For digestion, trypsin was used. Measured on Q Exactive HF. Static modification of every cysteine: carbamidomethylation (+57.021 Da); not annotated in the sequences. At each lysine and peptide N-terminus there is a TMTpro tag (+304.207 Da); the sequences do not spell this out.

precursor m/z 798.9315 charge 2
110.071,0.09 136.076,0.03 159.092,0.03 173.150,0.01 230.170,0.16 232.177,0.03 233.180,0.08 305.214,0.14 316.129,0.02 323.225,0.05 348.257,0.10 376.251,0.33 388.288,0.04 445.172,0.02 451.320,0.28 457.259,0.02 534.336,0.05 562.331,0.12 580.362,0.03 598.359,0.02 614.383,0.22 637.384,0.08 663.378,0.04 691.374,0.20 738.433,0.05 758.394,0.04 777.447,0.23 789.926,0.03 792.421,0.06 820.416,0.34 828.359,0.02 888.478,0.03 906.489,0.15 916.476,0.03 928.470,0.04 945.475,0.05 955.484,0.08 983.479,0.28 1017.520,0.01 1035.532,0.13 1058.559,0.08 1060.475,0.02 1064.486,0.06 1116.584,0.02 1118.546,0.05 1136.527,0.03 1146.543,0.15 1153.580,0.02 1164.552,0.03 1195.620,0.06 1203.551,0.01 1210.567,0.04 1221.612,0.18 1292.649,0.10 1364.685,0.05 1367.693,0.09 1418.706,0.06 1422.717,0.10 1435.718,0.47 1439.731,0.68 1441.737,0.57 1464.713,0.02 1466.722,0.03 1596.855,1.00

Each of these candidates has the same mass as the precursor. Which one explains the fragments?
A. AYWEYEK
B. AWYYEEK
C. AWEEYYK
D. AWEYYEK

Answer C: AWEEYYK. Matched b and y ion counts: 7 for A, 8 for B, 12 for C and 10 for D.

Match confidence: 99%
Fragment assignments:
136.08,immonium Y
159.09,immonium W
305.21,intact tag
348.26,a1
376.25,b1
445.17,internal WEE
451.32,y1
534.34,a2
562.33,b2
614.38,y2
663.38,a3
691.37,b3
777.45,y3
789.93,precursor-H2O(2+)
792.42,a4
820.42,b4
888.48,y4-H2O
906.49,y4
955.48,a5
983.48,b5
1017.52,y5-H2O
1035.53,y5
1118.55,a6
1146.54,b6
1221.61,y6
1596.86,precursor